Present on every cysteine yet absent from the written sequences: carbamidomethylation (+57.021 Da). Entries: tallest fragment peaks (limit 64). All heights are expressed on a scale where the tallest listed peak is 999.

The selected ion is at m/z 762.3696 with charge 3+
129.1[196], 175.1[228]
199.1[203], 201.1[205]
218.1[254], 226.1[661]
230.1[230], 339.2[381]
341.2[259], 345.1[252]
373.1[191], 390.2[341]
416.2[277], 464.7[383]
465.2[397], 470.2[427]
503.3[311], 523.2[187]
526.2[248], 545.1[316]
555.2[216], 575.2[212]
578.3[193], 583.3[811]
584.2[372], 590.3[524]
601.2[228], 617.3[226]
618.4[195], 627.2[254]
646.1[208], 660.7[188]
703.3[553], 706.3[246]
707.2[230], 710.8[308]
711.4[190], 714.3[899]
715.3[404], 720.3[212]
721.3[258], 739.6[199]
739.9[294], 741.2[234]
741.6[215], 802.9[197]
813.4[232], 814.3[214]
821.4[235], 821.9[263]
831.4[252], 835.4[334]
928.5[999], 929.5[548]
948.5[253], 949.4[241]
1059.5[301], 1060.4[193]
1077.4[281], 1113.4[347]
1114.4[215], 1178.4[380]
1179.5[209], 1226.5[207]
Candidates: {"DNDEAVPKDEIMPQISIGDAK": 0.99}
Modifications: none; Error: -1.0 ppm; Cleavages seen: 14 of 20; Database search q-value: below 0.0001; From protein: Na-Ca exchanger/integrin-beta4 (Tery_0599, Q118N1); Position in protein: 772-792; Species: Trichodesmium erythraeum
Explained peaks:
mz,ion
928.5,y9
703.3,y7
929.5,y9 iso1
590.3,y6
464.7,y9^2+
1113.4,b10
390.2,y4
545.1,b5
503.3,y5
1059.5,y10
416.2,y8^2+
821.9,y15^2+
218.1,y2
627.2,b6-17
948.5,b17^2+
345.1,b3
831.4,y8
741.2,b7
813.4,y8-18
230.1,b2
1114.4,b10 iso1
1226.5,b11
201.1,y2-17
129.1,y1-18
1060.4,y10 iso1
373.1,y4-17

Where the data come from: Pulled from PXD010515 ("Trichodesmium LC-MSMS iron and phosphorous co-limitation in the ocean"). The sample under study is from Trichodesmium erythraeum IMS101. Recorded for this sample: strain: IMS101. The protease here was trypsin. The mass spectrometer was Orbitrap Fusion. The fragment scans are low resolution (about ±0.5 m/z).